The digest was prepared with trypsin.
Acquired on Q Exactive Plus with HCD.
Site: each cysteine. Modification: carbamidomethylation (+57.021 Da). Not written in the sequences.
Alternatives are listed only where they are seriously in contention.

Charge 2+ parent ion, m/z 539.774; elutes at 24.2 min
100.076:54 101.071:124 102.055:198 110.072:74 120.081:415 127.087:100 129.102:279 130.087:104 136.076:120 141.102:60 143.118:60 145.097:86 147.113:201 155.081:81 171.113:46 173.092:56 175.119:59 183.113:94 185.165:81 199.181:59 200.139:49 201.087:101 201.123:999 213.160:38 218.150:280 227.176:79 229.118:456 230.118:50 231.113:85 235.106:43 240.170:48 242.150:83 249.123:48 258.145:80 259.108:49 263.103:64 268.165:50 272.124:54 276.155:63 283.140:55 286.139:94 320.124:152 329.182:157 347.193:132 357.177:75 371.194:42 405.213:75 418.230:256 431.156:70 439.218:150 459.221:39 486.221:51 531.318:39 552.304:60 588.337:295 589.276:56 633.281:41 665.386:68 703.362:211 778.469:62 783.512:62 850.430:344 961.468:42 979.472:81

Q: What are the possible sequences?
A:
  VEFDGLAEAK - confident

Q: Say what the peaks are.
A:
* 102.055 = E immonium
* 120.081 = F immonium
* 129.102 = y1-18
* 130.087 = y1-17
* 143.118 = internal GL-28
* 147.113 = y1
* 171.113 = internal GL
* 173.092 = internal AE-28
* 200.139 = y2-18
* 201.087 = internal AE
* 201.123 = a2
* 218.150 = y2
* 229.118 = b2
* 235.106 = internal FD-28
* 242.150 = internal GLA
* 263.103 = internal FD
* 272.124 = internal AEA
* 286.139 = internal DGL
* 320.124 = internal FDG
* 329.182 = y3-18
* 347.193 = y3
* 357.177 = internal DGLA
* 371.194 = internal GLAE
* 418.230 = y4
* 531.318 = y5
* 588.337 = y6
* 703.362 = y7
* 850.430 = y8
* 961.468 = y9-18
* 979.472 = y9

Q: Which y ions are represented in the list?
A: y1, y2, y3, y4, y5, y6, y7, y8 and y9.

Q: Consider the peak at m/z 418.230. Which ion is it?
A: mz=418.230; ion=y4; description=the last 4 residues (AEAK), charge 1+